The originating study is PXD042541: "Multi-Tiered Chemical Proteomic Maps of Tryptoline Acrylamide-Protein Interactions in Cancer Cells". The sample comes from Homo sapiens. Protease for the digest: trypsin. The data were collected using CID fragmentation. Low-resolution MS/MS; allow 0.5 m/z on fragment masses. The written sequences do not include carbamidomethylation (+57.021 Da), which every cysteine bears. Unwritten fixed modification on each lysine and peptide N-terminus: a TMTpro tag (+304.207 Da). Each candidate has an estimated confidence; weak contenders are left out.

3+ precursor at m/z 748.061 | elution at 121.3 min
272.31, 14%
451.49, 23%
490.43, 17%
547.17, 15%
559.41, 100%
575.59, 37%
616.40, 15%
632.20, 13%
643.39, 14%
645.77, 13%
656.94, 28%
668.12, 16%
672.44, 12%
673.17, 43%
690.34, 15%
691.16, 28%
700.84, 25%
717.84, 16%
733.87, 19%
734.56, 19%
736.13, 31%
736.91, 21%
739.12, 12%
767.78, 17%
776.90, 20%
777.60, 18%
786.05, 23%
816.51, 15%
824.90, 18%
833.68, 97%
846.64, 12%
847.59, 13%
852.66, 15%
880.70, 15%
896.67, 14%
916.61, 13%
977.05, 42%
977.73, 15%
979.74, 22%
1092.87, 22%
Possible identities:
  YGELIVLGYNGSLPN(deam)GDR: favoured, 75%
Annotation:
272.31, 14% y2-H2O
451.49, 23% ?
490.43, 17% ?
547.17, 15% b7++ or y10++
559.41, 100% y5
575.59, 37% b8++ or y11++
616.40, 15% ?
632.20, 13% ?
643.39, 14% ?
645.77, 13% ?
656.94, 28% b9++
668.12, 16% ?
672.44, 12% y6
673.17, 43% y13-H2O++
690.34, 15% ?
691.16, 28% ?
700.84, 25% ?
717.84, 16% ?
733.87, 19% ?
734.56, 19% ?
736.13, 31% ?
736.91, 21% ?
739.12, 12% ?
767.78, 17% ?
776.90, 20% ?
777.60, 18% ?
786.05, 23% b12++ or y15-H2O++
816.51, 15% y8
824.90, 18% ?
833.68, 97% b13-H2O++
846.64, 12% ?
847.59, 13% ?
852.66, 15% a5
880.70, 15% b5
896.67, 14% ?
916.61, 13% ?
977.05, 42% b16++
977.73, 15% ?
979.74, 22% b6
1092.87, 22% b7